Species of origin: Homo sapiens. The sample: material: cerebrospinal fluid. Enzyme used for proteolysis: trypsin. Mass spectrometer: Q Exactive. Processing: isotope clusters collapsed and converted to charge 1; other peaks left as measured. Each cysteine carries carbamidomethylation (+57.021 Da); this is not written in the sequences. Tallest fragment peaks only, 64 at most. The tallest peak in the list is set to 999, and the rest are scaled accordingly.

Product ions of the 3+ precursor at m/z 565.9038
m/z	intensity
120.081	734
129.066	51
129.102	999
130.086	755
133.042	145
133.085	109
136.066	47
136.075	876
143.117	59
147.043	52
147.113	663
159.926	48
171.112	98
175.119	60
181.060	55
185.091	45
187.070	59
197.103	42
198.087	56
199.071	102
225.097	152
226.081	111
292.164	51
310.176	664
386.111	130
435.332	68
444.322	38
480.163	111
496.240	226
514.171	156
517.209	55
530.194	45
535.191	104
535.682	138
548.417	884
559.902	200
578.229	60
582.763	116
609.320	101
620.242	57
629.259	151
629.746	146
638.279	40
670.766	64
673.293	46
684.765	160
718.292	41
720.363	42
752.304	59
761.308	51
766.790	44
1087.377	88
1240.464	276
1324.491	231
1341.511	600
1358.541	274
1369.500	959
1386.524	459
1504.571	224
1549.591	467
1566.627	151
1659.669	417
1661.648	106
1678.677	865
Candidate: QNCELFEQLGEYK, carrying a calcium ion in place of two protons (+37.947 Da) at an undetermined site
Confidence: 40%
Other possibilities: nothing close
Measured neutral mass: 1694.690 Da
Fragment assignments: {"120.081": "imm F", "129.102": "y1-H2O", "130.086": "y1-NH3", "133.042": "imm C(cam)", "136.075": "imm Y", "143.117": "internal LG-CO", "147.113": "y1", "171.112": "internal LG", "187.070": "internal GE", "225.097": "b2-H2O", "226.081": "b2-NH3", "292.164": "y2-H2O", "310.176": "y2", "386.111": "b3-NH3", "496.240": "y4", "559.902": "prec-H2O(3+)", "609.320": "y5", "638.279": "y10-H2O(2+)", "718.292": "y11-H2O(2+)", "720.363": "y6-NH3", "1087.377": "b8", "1240.464": "b10-NH3", "1358.541": "a11", "1369.500": "b11-NH3", "1386.524": "b11", "1549.591": "b12"}